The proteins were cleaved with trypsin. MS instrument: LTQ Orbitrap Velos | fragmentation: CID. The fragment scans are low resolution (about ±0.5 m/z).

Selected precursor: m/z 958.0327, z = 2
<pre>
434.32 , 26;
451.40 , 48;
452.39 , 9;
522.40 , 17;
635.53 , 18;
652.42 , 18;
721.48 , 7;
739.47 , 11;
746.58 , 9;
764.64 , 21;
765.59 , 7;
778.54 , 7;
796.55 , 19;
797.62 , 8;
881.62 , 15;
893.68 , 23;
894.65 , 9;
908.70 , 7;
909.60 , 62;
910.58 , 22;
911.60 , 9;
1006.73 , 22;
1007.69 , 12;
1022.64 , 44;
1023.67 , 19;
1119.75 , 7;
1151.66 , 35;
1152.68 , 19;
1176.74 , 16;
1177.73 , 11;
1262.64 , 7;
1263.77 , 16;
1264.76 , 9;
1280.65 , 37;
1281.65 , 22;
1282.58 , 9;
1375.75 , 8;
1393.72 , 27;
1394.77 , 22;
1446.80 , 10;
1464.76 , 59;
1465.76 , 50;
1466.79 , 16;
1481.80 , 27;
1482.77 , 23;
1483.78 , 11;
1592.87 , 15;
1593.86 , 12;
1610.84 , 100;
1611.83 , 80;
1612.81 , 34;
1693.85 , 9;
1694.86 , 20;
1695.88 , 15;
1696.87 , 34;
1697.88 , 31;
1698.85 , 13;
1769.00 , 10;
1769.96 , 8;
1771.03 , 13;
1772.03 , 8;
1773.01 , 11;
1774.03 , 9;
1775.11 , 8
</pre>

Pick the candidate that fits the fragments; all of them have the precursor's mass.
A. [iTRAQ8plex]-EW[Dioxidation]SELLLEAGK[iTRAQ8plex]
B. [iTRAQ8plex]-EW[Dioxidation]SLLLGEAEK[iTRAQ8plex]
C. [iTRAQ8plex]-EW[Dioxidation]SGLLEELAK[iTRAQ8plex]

The answer is C. How many b and y ions does each candidate match? 8 for A, 9 for B and 20 for C.

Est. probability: 90%
Fragment matches: [(434.32, "b1"), (451.40, "y1"), (452.39, "y1 M+1"), (522.40, "y2"), (635.53, "y3"), (652.42, "b2"), (721.48, "b3-H2O"), (739.47, "b3"), (746.58, "y4-H2O"), (764.64, "y4"), (765.59, "y4 M+1"), (778.54, "b4-H2O"), (796.55, "b4"), (797.62, "b4 M+1"), (893.68, "y5"), (894.65, "y5 M+1"), (909.60, "b5"), (910.58, "b5 M+1"), (1006.73, "y6"), (1007.69, "y6 M+1"), (1022.64, "b6"), (1023.67, "b6 M+1"), (1119.75, "y7"), (1151.66, "b7"), (1152.68, "b7 M+1"), (1176.74, "y8"), (1177.73, "y8 M+1"), (1262.64, "b8-H2O"), (1263.77, "y9"), (1264.76, "y9 M+1"), (1280.65, "b8"), (1281.65, "b8 M+1"), (1375.75, "b9-H2O"), (1393.72, "b9"), (1394.77, "b9 M+1"), (1446.80, "b10-H2O"), (1464.76, "b10"), (1465.76, "b10 M+1"), (1481.80, "y10"), (1482.77, "y10 M+1")]